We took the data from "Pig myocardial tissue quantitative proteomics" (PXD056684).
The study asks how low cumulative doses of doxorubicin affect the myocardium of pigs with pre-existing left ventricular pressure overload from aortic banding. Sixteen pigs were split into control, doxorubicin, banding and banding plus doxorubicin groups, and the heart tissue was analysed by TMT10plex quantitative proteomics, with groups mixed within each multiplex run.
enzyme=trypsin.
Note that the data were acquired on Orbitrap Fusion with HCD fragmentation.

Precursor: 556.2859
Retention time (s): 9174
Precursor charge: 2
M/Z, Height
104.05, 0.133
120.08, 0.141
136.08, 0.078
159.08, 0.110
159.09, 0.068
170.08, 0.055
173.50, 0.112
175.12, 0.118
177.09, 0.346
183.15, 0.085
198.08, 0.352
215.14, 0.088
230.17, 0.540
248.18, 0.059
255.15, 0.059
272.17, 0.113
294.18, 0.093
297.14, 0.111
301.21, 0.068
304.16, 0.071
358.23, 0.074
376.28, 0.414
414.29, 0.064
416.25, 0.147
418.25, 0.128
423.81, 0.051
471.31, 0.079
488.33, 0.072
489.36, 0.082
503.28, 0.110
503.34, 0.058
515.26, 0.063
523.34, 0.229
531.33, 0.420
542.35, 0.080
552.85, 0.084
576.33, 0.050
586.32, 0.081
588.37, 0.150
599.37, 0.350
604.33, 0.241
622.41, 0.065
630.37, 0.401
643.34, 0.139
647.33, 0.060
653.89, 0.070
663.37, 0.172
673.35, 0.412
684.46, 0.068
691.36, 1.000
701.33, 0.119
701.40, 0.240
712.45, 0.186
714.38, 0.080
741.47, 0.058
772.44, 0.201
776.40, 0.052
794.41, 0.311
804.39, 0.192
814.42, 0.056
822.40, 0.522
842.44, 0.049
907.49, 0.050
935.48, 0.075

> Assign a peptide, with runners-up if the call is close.
* (+229.16)-WSTSMLTG	0.99

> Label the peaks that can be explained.
104.05 imm. M; 159.08 y2-H2O; 159.09 imm. W; 177.09 y2; 230.17 cleaved tag; 416.25 b1; 503.28 b2; 576.33 a3; 586.32 b3-H2O; 604.33 b3; 663.37 a4; 673.35 b4-H2O; 691.36 b4; 794.41 a5; 804.39 b5-H2O; 822.40 b5; 907.49 a6; 935.48 b6

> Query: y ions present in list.
y2.